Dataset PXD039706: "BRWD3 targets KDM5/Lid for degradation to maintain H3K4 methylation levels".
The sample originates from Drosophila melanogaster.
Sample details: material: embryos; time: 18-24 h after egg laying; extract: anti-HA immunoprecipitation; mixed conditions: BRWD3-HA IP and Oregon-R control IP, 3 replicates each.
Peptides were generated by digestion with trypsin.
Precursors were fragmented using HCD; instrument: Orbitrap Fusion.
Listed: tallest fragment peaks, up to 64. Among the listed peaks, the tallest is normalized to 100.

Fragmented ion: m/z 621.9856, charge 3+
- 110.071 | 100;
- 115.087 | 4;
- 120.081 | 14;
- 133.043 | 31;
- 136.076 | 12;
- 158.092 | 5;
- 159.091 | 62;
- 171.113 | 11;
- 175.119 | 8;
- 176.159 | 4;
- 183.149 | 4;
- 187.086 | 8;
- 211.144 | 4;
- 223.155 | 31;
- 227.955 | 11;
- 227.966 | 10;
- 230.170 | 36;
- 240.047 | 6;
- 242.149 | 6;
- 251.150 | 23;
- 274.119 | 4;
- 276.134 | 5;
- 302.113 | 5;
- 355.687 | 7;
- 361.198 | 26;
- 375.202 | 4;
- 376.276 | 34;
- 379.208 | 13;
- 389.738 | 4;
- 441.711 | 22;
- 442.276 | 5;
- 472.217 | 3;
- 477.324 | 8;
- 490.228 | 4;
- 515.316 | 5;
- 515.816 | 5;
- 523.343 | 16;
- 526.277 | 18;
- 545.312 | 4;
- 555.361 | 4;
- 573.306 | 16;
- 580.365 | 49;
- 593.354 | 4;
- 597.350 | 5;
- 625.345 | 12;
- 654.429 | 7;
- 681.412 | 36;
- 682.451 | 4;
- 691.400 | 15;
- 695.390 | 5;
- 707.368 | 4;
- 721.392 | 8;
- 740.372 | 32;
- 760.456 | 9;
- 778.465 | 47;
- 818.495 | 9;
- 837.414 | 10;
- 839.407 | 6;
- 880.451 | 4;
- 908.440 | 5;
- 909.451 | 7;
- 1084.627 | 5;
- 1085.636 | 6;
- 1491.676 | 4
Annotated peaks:
- 376.276: y1 +K[+229.1629]
- 523.343: y2 +F
- 580.365: y3 +G
- 681.412: y4 +T
- 778.465: y5 +P
- 389.738: y5(2+)
- 251.150: b2 +HI
- 379.208: b3 +Q
- 526.277: b4 +F
- 625.345: b5 +V
- 740.372: b6 +D
- 760.456: y5-18
- 361.198: b3-18
- 908.440: b7-18
- 223.155: a2
- 597.350: a5
- 242.149: int. IQ
- 274.119: int. DW-28
- 276.134: int. QF
- 302.113: int. DW
- 375.202: int. QFV
- 490.228: int. QFVD
- 110.071: immonium H
- 120.081: immonium F
- 133.043: immonium C(cam)
- 159.091: immonium W
- 230.170: intact tag
Proposed peptides:
  HIQFVDWC[+57.0215]PTGFK[+229.1629] - secure
Modified residues: carbamidomethylation on C8 and a TMT 6/10/11-plex tag on K13
Formula: C85[13C]4H127N20[15N]O21S
Error: +0.5 ppm
Explained intensity: 71%
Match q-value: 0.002
Measured neutral mass: 1862.935 Da
Order taken from the database: H1-I2, W7-C8